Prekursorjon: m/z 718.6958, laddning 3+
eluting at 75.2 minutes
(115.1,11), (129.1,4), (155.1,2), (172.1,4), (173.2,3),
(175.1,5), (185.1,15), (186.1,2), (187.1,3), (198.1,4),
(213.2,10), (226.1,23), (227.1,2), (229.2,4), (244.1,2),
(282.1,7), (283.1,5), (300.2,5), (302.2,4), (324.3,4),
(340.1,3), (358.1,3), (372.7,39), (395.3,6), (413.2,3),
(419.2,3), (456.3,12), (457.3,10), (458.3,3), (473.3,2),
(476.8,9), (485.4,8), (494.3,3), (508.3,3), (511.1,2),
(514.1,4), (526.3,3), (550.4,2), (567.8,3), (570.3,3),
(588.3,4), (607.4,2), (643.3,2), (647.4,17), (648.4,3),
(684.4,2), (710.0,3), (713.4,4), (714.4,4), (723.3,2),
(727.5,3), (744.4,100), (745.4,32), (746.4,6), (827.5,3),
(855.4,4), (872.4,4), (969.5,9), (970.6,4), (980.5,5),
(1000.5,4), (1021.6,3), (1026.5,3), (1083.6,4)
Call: IVSITENGADAGGPQPPMMLR - moderate, 70% or IVSITENGADAGGPQPPMMIR - very weak, 25%
Marked peaks (first sequence):
175.1 y1 +R
419.2 y3 +ML
550.4 y4 +M
647.4 y5 +P
744.4 y6 +P
372.7 y6 2+
872.4 y7 +Q
969.5 y8 +P
485.4 y8 2+
1026.5 y9 +G
1083.6 y10 +G
213.2 b2 +IV
300.2 b3 +S
643.3 b6 +ITE
1000.5 b10
855.4 y7-NH3
395.3 b4-H2O
185.1 a2
648.4 y5 13C
745.4 y6 13C
970.6 y8 13C

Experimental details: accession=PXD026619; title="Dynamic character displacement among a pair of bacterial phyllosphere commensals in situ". Organisms in this study: Rhizobium sp. Leaf68 and Sphingomonas sp. Leaf257. The protease used was trypsin. Fragment spectra were generated by HCD and measured on Orbitrap Fusion. Low-resolution MS/MS; allow 0.5 m/z on fragment masses.